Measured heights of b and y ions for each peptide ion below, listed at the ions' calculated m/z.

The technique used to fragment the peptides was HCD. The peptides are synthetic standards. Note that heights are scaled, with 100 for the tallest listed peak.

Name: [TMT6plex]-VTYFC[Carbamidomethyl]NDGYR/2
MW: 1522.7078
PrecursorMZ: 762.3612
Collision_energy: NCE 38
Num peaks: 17
175.119 31 y1
329.239 27 b1
338.182 3 y2
395.204 100 y3
430.286 19 b2
510.231 3 y4
593.350 16 b3
624.274 2 y5
740.418 10 b4
784.304 3 y6
900.449 3 b5
931.373 3 y7
1014.492 2 b6
1094.436 4 y8
1129.519 6 b7
1186.540 2 b8
1195.484 8 y9

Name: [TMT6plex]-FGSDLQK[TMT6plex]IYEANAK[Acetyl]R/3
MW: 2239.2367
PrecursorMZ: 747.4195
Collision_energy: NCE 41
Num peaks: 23
175.119 76 y1
345.224 9 y2
377.239 24 b1
416.262 11 y3
434.260 12 b2
521.292 9 b3
530.305 9 y4
601.342 48 y5
617.863 28 b7²⁺
636.319 100 b4
674.405 14 b8²⁺
730.384 17 y6
749.403 18 b5
755.937 7 b9²⁺
802.970 10 y11²⁺
820.458 12 b10²⁺
855.977 6 b11²⁺
877.462 22 b6
893.448 30 y7
912.998 5 b12²⁺
932.510 5 y14²⁺
1006.532 23 y8
1033.570 7 b14²⁺

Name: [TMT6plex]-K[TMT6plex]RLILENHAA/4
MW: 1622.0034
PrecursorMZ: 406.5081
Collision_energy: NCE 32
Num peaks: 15
161.092 9 y2
248.515 2 b2³⁺
294.218 1 b1²⁺
298.151 1 y3
323.904 1 b4³⁺
361.599 2 b5³⁺
372.268 1 b2²⁺
404.613 21 b6³⁺
428.810 1 b3²⁺
442.627 100 b7³⁺
485.352 1 b4²⁺
488.313 5 b8³⁺
541.894 2 b5²⁺
606.416 23 b6²⁺
663.437 46 b7²⁺

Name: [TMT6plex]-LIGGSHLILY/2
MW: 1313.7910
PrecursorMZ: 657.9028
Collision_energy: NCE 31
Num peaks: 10
295.165 3 y2
397.740 100 b6²⁺
454.282 94 b7²⁺
510.824 37 b8²⁺
567.366 8 b9²⁺
570.381 1 b4
657.413 17 b5
794.472 15 b6
907.556 4 b7
1020.640 1 b8

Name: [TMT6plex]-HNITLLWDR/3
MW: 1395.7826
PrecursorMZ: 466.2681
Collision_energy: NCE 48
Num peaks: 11
175.119 60 y1
184.118 20 b1²⁺
241.140 37 b2²⁺
290.146 10 y2
367.229 100 b1
476.225 15 y3
481.272 60 b2
589.309 12 y4
594.356 4 b3
695.404 3 b4
702.393 8 y5

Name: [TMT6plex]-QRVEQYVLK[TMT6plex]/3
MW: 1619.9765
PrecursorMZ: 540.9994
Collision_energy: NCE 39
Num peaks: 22
257.669 18 b2²⁺
307.203 1 b3²⁺
358.229 11 b1
371.724 35 b4²⁺
376.276 60 y1
435.753 28 b5²⁺
489.360 100 y2
514.330 2 b2
517.285 45 b6²⁺
566.819 31 b7²⁺
588.428 44 y3
623.361 12 b8²⁺
632.385 14 y8²⁺
742.441 8 b4
751.492 17 y4
870.500 8 b5
879.550 6 y5
1008.593 2 y6
1033.563 7 b6
1107.661 2 y7
1132.631 6 b7
1245.715 2 b8